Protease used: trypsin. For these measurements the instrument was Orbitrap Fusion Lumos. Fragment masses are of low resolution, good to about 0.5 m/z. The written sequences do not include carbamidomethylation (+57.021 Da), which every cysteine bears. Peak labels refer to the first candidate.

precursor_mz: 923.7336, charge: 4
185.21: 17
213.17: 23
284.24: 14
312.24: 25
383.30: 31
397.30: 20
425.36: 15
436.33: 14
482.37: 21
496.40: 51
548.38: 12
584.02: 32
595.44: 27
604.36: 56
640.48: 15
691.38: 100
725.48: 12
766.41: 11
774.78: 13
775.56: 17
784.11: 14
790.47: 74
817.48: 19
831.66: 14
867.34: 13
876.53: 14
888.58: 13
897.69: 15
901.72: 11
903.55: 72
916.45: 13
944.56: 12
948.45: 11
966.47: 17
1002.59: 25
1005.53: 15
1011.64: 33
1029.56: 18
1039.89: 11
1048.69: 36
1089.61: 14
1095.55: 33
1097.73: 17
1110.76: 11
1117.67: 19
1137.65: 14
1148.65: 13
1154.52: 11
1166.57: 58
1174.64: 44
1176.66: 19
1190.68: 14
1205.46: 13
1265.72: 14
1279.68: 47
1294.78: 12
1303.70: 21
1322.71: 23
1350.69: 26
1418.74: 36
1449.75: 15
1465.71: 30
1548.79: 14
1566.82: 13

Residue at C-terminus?
The residue is lysine (K).

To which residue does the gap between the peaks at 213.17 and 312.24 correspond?
Delta = 99.07; match: valine (V) (residue mass 99.07).

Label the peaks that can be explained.
y4 = 436.33, y6 = 604.36, y7 = 691.38, y8 = 790.47, y9 = 903.55, y10 = 1002.59, y11 = 1117.67, y12 = 1174.64, y13 = 1303.70, y14 = 1418.74, y15^2+ = 766.41, y19^2+ = 966.47, y23^2+ = 1166.57, b2 = 213.17, b3 = 312.24, b4 = 425.36, b5 = 496.40, b6 = 595.44, b10 = 1089.61, b22^2+ = 1137.65, a2 = 185.21, a3 = 284.24

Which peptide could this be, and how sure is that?
VIVLAVPPYHVGDTVEAIADTLDEGDVLVSPATGMK
Match confidence: 0.99
Not ruled out: n/a

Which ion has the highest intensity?
m/z 691.38 corresponds to y7, i.e. the last 7 residues (SPATGMK), charge 1+.

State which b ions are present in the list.
b2, b3, b4, b5, b6, b10 and b22.